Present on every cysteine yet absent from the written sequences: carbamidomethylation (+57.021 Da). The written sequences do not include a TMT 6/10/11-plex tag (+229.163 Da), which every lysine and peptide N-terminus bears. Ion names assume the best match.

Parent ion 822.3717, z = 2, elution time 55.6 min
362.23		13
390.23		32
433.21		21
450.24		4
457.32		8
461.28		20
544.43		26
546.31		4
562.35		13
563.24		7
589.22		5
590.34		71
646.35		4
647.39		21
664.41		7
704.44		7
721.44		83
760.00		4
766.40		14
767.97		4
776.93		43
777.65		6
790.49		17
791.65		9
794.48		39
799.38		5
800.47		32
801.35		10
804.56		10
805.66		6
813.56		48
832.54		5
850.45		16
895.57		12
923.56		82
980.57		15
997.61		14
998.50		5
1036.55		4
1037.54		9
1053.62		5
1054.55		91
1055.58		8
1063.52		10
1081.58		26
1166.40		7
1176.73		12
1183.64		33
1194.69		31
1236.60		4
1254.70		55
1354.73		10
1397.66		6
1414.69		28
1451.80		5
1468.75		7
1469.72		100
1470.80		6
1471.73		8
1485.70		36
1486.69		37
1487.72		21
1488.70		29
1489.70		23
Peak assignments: 450.24 is y3+ | 664.41 is y5+ | 721.44 is y6+ | 850.45 is y7+ | 997.61 is y8+ | 1054.55 is y9+ | 1183.64 is y10+ | 1254.70 is y11+ | 390.23 is b1+ | 461.28 is b2+ | 590.34 is b3+ | 647.39 is b4+ | 794.48 is b5+ | 923.56 is b6+ | 980.57 is b7+ | 1081.58 is b8+ | 1194.69 is b9+ | 1354.73 is b10+ | 1469.72 is b11+ | 546.31 is y4-NH3+ | 646.35 is y5-H2O+ | 704.44 is y6-NH3+ | 832.54 is y7-H2O+ | 1036.55 is y9-H2O+ | 1037.54 is y9-NH3+ | 1236.60 is y11-H2O+ | 1063.52 is b8-H2O+ | 1176.73 is b9-H2O+ | 1451.80 is b11-H2O+ | 362.23 is a1+ | 562.35 is a3+ | 766.40 is a5+ | 1053.62 is a8+ | 433.21 is y3-NH3+ or a2+ | 813.56 is prec-H2O++ | 998.50 is y8+ isotope | 1055.58 is y9+ isotope | 1470.80 is b11+ isotope
Peptide: CAEGFEGTLCDR
Probability correct: 99%
Mods: only the fixed ones
Elemental formula: C64[13C]4H107N18[15N]O24S2
Calculated monoisotopic mass: 1642.7282 Da
Precursor mass error: +0.4 ppm
Matched intensity: 70%
Backbone bonds with an ion: 11 of 11
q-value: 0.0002
Species: Homo sapiens
Measured neutral mass: 1642.729 Da
Residues the ladder does not order: none

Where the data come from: organism=Homo sapiens. Recorded for this sample: run type: fraction series; strain: Jurkat; material: cells; health: T-cell acute lymphoblastic leukemia cell line; time: 4 hours; tmt channels: vehicle (DMSO) x3, ALV1 1 µM, ALV2 1 µM; fraction: 18. Protease used: trypsin. Mass spectrometer: Orbitrap Fusion Lumos. Fragmentation method: CID. Expect fragment mass errors of up to 0.5 m/z.